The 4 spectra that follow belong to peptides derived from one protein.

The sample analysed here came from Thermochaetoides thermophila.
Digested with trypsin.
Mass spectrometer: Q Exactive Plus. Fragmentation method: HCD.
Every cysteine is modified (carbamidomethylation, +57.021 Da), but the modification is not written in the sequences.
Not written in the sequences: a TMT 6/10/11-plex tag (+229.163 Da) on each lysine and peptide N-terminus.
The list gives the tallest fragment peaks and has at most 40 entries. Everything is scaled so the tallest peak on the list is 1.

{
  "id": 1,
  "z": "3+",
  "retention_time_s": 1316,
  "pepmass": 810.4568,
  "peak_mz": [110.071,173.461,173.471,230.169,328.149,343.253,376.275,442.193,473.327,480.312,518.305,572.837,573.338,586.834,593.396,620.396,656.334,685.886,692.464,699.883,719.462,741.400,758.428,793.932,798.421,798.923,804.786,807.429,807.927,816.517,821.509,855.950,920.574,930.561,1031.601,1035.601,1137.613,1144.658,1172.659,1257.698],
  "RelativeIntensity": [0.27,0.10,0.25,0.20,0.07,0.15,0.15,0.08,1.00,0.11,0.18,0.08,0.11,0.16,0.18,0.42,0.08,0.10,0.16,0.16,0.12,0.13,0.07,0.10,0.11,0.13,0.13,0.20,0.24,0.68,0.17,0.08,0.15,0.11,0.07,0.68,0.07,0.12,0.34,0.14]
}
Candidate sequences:
* LHIVEVDHPETNPVFPK [0.99]
Annotation: 473.327 y2, 1035.601 b7, 816.517 y5, 620.396 y3, 1172.659 b8, 110.071 imm. H, 807.927 b12(2+)+i, 230.169 whole tag, 807.429 b12(2+), 593.396 b3, 518.305 b7(2+), 821.509 b5, 699.883 b10(2+), 586.834 b8(2+), 692.464 b4, 920.574 b6, 376.275 y1, 343.253 b1, 1257.698 y9, 741.400 b11-18(2+), 798.923 b12-18(2+)+i, 804.786 parent-17(3+), 719.462 y4, 1144.658 a8, 930.561 y6, 480.312 b2, 798.421 b12-18(2+), 855.950 b13(2+), 442.193 internal PETN, 1031.601 y7, 328.149 internal PET

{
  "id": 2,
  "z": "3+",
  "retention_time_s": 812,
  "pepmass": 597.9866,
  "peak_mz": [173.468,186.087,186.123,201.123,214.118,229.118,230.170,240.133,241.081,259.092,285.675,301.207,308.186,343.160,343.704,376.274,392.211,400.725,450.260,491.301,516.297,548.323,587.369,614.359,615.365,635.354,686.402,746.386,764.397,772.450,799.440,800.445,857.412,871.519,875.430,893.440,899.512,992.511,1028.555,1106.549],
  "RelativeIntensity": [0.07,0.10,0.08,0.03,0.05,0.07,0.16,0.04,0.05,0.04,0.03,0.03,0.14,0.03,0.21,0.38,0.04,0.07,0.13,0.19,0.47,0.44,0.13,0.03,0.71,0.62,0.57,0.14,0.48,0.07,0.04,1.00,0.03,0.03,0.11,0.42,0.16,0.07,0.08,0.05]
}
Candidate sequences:
* ATNVANVEESGDK [0.99]
Annotation: 800.445 b6, 615.365 b4, 635.354 y4, 686.402 b5, 764.397 y5, 516.297 b3, 548.323 y3, 893.440 y6, 376.274 y1, 491.301 y2, 899.512 b7, 230.170 whole tag, 587.369 a4, 875.430 y6-18, 186.087 internal AN, 1028.555 b8, 186.123 internal NV-28, 772.450 a6, 229.118 internal VE, 992.511 y7, 214.118 internal NV, 1106.549 y8, 241.081 internal EE-18, 259.092 internal EE, 871.519 a7, 301.207 b1, 201.123 internal VE-28, 343.160 internal NVE

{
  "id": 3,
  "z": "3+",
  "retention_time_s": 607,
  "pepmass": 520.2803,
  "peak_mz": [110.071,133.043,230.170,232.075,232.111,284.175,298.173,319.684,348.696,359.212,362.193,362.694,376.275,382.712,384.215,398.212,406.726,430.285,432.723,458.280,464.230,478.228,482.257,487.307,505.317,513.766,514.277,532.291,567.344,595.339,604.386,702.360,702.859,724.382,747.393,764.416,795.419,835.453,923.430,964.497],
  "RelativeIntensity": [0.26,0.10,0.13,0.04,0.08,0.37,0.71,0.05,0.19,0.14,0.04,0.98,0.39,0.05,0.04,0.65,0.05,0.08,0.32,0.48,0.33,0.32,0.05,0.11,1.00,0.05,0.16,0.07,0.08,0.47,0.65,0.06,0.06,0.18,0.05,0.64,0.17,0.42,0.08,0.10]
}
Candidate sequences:
* EVHEACVEK [0.99]
Annotation: 505.317 y2, 362.694 b4(2+), 298.173 b3(2+), 604.386 y3, 398.212 b5(2+), 764.416 y4, 458.280 b2, 595.339 b3, 835.453 y5, 376.275 y1, 478.228 b6(2+), 110.071 imm. H, 724.382 b4, 795.419 b5, 514.277 parent-18(3+), 359.212 b1, 230.170 whole tag, 487.307 y2-18, 964.497 y6, 133.043 imm. C(cam), 567.344 a3, 430.285 a2, 747.393 y4-17, 382.712 y4(2+), 232.075 internal AC

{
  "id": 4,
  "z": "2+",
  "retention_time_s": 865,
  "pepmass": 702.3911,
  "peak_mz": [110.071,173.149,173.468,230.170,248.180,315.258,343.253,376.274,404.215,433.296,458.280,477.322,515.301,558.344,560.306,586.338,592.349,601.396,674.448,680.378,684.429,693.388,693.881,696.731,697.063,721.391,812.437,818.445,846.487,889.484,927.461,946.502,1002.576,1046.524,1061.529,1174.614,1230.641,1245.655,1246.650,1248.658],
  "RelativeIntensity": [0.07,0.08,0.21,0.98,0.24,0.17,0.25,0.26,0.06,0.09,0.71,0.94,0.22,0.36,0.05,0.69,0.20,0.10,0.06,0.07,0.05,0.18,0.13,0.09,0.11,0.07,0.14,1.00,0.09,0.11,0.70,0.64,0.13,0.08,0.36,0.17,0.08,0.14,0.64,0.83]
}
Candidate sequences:
* LDGAPEDTK [0.99]
Annotation: 818.445 y5, 230.170 whole tag, 477.322 y2, 458.280 b2, 927.461 b7, 586.338 b4, 946.502 y7, 558.344 a4, 1061.529 y8, 376.274 y1, 343.253 b1, 515.301 b3, 592.349 y3, 693.388 parent-18(2+), 315.258 a1, 812.437 b6, 693.881 parent-17(2+), 889.484 y6, 721.391 y4

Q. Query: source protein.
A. Clathrin heavy chain (CTHT_0072960, G0SHQ1, Chaetomium thermophilum).